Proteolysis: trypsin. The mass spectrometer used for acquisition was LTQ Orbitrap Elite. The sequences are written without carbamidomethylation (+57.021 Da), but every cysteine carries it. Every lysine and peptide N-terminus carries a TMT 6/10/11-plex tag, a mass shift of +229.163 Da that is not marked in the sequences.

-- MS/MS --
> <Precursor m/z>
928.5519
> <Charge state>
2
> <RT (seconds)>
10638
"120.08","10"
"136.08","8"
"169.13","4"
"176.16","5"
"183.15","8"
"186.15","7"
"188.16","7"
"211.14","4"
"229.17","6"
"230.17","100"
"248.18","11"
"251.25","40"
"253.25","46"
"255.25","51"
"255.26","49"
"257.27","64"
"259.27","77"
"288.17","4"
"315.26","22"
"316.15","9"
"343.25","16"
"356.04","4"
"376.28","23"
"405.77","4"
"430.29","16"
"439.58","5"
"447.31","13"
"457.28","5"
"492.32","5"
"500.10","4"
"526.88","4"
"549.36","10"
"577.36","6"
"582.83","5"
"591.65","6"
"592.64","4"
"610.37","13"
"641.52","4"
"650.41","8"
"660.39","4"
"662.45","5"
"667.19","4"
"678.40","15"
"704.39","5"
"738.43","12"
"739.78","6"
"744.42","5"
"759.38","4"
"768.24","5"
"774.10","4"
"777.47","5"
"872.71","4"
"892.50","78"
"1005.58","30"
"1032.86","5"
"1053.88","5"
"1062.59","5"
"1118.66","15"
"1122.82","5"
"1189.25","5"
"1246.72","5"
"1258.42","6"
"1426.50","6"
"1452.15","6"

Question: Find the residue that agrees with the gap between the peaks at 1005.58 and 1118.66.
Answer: The spacing of 113.08 matches leucine or isoleucine (L/I), whose residue mass is 113.08.

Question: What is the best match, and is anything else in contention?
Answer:
1. LSFTVDLIQYAK | 0.99

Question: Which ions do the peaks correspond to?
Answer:
mz,ion
376.28,y1
447.31,y2
610.37,y3
738.43,y4
343.25,b1
430.29,b2
577.36,b3
678.40,b4
777.47,b5
892.50,b6
1005.58,b7
1118.66,b8
1246.72,b9
1062.59,y7-17
660.39,b4-18
315.26,a1
549.36,a3
650.41,a4
316.15,TVD internal
120.08,immonium F
136.08,immonium Y
230.17,tag ion

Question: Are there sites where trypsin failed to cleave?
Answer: There are none.

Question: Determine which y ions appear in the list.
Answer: y1, y2, y3 and y4.